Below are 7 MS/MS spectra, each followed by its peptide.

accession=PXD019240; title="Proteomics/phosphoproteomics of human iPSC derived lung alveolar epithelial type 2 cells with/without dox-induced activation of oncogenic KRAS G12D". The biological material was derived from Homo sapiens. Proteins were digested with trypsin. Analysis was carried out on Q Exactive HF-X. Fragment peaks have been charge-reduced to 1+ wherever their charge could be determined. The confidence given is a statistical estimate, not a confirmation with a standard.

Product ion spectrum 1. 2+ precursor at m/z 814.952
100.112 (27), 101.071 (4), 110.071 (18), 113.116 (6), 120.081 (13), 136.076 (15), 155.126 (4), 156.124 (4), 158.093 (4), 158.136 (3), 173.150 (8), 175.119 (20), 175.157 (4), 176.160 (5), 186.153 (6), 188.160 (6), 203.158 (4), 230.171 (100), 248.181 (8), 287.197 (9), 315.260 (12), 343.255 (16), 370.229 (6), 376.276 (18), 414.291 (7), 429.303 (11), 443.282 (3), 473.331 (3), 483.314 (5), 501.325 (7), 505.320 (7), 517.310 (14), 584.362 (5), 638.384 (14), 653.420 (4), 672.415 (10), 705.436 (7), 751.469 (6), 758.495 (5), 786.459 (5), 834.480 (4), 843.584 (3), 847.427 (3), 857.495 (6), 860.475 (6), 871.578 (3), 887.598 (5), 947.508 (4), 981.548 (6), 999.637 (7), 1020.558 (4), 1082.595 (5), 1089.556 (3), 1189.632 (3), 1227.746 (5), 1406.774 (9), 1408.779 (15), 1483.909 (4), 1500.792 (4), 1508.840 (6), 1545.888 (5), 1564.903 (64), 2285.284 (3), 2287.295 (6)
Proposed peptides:
1. [TMT6plex]-GM[Oxidation]ITFESIEK[TMT6plex] [very likely, 90%]
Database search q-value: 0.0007 | From protein: Plasminogen receptor (KT) (PLGRKT, Q9HBL7) | Taxon: Homo sapiens | Order taken from the database: G1-I3, S7-I8
Annotated peaks:
| m/z | ion |
|---|---|
| 120.081 | immonium F |
| 230.171 | intact tag |
| 370.229 | b2-CH4SO |
| 376.276 | y1 |
| 483.314 | b3-CH4SO |
| 505.320 | y2 |
| 584.362 | b4-CH4SO |
| 705.436 | y4 |
| 834.480 | y5 |
| 860.475 | b6-CH4SO |
| 947.508 | b7-CH4SO |
| 981.548 | y6 |
| 1082.595 | y7 |
| 1189.632 | b9-CH4SO |

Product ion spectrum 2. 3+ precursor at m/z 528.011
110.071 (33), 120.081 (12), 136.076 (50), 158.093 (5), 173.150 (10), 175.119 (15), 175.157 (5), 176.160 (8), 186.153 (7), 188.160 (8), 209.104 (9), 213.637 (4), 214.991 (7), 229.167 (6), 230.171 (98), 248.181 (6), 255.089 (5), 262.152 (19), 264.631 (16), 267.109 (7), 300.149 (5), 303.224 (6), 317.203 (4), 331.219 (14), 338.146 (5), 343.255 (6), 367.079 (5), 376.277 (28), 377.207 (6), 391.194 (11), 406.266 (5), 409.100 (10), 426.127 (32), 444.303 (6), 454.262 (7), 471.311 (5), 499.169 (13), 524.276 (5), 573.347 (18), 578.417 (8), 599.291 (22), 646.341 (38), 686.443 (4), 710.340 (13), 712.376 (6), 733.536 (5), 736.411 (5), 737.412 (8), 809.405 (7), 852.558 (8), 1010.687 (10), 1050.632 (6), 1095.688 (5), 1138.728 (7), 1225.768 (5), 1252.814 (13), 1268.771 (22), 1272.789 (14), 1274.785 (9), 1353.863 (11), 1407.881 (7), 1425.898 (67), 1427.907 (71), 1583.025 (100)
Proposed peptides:
1. [TMT6plex]-TLEYIK[TMT6plex]K[TMT6plex] [very likely, 90%]
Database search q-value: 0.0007 | From protein: VPS35 endosomal protein-sorting factor-like (VPS35L, Q7Z3J2) | Taxon: Homo sapiens | Order taken from the database: none
Annotated peaks:
| m/z | ion |
|---|---|
| 136.076 | immonium Y |
| 230.171 | intact tag |
| 303.224 | a1 |
| 331.219 | b1 |
| 376.277 | y1 |
| 444.303 | b2 |
| 573.347 | b3 |
| 733.536 | y2 |
| 736.411 | b4 |
| 1138.728 | y5 |

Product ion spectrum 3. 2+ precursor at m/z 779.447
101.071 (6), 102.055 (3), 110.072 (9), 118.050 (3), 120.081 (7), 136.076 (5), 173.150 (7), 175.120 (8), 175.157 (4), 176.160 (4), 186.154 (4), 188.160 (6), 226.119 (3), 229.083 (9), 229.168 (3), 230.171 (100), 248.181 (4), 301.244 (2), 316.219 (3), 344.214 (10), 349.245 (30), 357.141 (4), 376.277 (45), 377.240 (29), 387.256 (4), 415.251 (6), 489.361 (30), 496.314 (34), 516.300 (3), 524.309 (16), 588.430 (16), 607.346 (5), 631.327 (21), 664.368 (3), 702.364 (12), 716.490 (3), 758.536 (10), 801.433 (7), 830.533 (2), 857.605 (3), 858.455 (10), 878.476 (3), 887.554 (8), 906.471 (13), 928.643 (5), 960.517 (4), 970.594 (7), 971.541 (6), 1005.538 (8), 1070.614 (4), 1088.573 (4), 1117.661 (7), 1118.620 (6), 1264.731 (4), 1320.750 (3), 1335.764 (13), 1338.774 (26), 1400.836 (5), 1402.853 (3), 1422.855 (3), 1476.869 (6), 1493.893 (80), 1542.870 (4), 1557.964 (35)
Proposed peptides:
1. [TMT6plex]-FFM[Oxidation]GNQVLK[TMT6plex] [near certain, 99%]
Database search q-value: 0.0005 | From protein: X-ray repair cross-complementing protein 5 (XRCC5, P13010) | Taxon: Homo sapiens | Order taken from the database: none
Annotated peaks:
| m/z | ion |
|---|---|
| 101.071 | immonium Q |
| 120.081 | immonium F |
| 230.171 | intact tag |
| 349.245 | a1 |
| 376.277 | y1 |
| 377.240 | b1 |
| 489.361 | y2 |
| 496.314 | a2 |
| 524.309 | b2 |
| 588.430 | y3 |
| 607.346 | b3-CH4SO |
| 664.368 | b4-CH4SO |
| 716.490 | y4 |
| 830.533 | y5 |
| 887.554 | y6 |
| 906.471 | b6-CH4SO |
| 970.594 | y7-CH4SO |
| 1005.538 | b7-CH4SO |
| 1117.661 | y8-CH4SO |
| 1118.620 | b8-CH4SO |

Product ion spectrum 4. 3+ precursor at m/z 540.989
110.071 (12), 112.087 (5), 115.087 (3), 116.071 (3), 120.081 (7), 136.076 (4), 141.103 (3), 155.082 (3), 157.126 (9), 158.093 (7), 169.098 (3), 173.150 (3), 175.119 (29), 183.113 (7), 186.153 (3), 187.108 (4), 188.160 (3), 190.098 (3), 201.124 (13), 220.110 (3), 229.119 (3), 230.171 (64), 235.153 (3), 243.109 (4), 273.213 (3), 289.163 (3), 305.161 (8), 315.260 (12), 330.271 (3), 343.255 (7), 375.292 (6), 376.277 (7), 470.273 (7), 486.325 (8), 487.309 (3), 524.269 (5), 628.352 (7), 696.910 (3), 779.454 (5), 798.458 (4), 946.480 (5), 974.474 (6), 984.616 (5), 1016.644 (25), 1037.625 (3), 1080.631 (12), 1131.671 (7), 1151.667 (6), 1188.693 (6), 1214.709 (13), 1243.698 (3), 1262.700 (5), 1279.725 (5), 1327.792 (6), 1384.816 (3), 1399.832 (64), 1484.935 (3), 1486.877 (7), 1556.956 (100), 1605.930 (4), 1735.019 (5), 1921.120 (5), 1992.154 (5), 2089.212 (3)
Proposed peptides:
1. [TMT6plex]-LM[Oxidation]DSVALK[TMT6plex]GGR [very likely, 90%]
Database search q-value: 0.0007 | From protein: CXXC motif containing zinc binding protein (CZIB, Q9NWV4) | Taxon: Homo sapiens | Order taken from the database: S4-K8
Annotated peaks:
| m/z | ion |
|---|---|
| 112.087 | immonium R-NH3 |
| 158.093 | y1-NH3 |
| 175.119 | y1 |
| 230.171 | intact tag |
| 289.163 | y3 |
| 315.260 | a1 |
| 343.255 | b1 |
| 628.352 | b4-CH4SO |
| 798.458 | b6-CH4SO |
| 1016.644 | y8 |
| 1131.671 | y9 |
| 1214.709 | y10-CH4SO |

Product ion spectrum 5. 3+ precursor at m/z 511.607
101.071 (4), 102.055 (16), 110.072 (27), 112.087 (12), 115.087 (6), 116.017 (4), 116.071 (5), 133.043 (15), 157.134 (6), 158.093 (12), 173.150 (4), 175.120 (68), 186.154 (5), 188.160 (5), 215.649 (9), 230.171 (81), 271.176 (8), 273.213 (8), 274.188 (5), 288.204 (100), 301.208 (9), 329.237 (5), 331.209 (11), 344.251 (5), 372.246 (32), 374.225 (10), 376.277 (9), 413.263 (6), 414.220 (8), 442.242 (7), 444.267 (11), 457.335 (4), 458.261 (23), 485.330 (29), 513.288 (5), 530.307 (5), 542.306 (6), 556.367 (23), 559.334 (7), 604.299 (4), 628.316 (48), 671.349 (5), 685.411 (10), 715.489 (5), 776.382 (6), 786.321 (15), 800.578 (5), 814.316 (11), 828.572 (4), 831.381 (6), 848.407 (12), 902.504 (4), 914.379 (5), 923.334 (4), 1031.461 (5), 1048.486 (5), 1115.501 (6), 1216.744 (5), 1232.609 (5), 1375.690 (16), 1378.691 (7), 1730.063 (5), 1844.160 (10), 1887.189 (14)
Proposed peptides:
1. [TMT6plex]-AAIAEC[Carbamidomethyl]EEVRR [near certain, 99%]
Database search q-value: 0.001 | From protein: DNA-directed RNA polymerase II subunit GRINL1A (POLR2M, P0CAP2) | Taxon: Homo sapiens | Order taken from the database: C6-E7, V9-R10
Annotated peaks:
| m/z | ion |
|---|---|
| 102.055 | immonium E |
| 112.087 | immonium R-NH3 |
| 133.043 | immonium C(cam) |
| 158.093 | y1-NH3 |
| 175.120 | y1 |
| 215.649 | y3++ |
| 230.171 | intact tag |
| 273.213 | a1 |
| 301.208 | b1 |
| 344.251 | a2 |
| 372.246 | b2 |
| 413.263 | y3-NH3 |
| 457.335 | a3 |
| 485.330 | b3 |
| 542.306 | y4-NH3 |
| 556.367 | b4 |
| 559.334 | y4 |
| 671.349 | y5-NH3 |
| 685.411 | b5 |
| 831.381 | y6-NH3 |
| 848.407 | y6 |
| 1031.461 | y8-NH3 |
| 1048.486 | y8 |
| 1232.609 | y10 |

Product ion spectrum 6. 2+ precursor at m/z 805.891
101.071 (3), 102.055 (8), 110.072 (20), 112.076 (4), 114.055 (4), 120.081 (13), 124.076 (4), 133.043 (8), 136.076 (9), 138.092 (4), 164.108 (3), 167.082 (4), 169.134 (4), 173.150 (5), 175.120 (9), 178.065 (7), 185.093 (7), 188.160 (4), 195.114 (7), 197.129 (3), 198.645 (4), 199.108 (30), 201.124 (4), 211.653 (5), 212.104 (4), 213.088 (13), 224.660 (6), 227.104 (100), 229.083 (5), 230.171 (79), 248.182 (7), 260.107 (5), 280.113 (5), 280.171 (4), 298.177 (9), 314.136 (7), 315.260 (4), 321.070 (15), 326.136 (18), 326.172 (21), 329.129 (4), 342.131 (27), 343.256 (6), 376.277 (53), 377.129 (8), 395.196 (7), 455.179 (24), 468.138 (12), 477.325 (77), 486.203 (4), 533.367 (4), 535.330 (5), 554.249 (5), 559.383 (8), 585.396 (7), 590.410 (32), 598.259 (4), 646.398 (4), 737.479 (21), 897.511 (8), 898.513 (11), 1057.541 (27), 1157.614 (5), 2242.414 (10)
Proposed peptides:
1. [Acetyl]-ADPEVC[Carbamidomethyl]C[Carbamidomethyl]FITK[TMT6plex] [near certain, 99%]
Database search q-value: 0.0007 | From protein: Zinc finger CCCH-type antiviral protein 1 (ZC3HAV1, Q7Z2W4) | Taxon: Homo sapiens | Order taken from the database: none
Annotated peaks:
| m/z | ion |
|---|---|
| 102.055 | immonium E |
| 114.055 | b1 |
| 120.081 | immonium F |
| 133.043 | immonium C(cam) |
| 229.083 | b2 |
| 230.171 | intact tag |
| 326.136 | b3 |
| 326.172 | internal-PEV |
| 342.131 | internal-DPE |
| 376.277 | y1 |
| 455.179 | b4 |
| 468.138 | internal-C[Carbamidomethyl]C[Carbamidomethyl]F |
| 477.325 | y2 |
| 486.203 | internal-PEVC[Carbamidomethyl] |
| 554.249 | b5 |
| 590.410 | y3 |
| 737.479 | y4 |
| 897.511 | y5 |
| 1057.541 | y6 |

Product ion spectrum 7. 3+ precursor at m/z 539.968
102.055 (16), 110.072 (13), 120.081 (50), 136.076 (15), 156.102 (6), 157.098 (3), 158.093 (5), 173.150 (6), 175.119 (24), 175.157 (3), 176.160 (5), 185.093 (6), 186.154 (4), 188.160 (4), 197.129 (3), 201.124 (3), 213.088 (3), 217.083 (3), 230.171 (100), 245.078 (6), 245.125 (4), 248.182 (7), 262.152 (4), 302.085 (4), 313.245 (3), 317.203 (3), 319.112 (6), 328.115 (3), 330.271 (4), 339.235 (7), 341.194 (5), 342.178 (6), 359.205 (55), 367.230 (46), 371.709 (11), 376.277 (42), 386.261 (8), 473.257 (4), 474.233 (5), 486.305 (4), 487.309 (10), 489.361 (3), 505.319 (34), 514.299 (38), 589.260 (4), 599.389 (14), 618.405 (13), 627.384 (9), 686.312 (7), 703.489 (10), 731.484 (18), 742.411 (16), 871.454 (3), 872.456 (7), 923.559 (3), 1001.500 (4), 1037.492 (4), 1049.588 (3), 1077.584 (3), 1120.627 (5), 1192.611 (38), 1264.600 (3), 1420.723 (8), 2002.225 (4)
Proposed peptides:
1. [TMT6plex]-HFIDEELEK[TMT6plex] [near certain, 99%]
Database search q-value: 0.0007 | From protein: Histone-lysine N-methyltransferase SETDB1 (SETDB1, Q15047) | Taxon: Homo sapiens | Order taken from the database: none
Annotated peaks:
| m/z | ion |
|---|---|
| 102.055 | immonium E |
| 110.072 | immonium H |
| 120.081 | immonium F |
| 217.083 | internal-DE-CO |
| 230.171 | intact tag |
| 245.078 | internal-DE |
| 339.235 | a1 |
| 367.230 | b1 |
| 371.709 | b4++ |
| 376.277 | y1 |
| 486.305 | a2 |
| 487.309 | y2-H2O |
| 505.319 | y2 |
| 514.299 | b2 |
| 599.389 | a3 |
| 618.405 | y3 |
| 627.384 | b3 |
| 742.411 | b4 |
| 871.454 | b5 |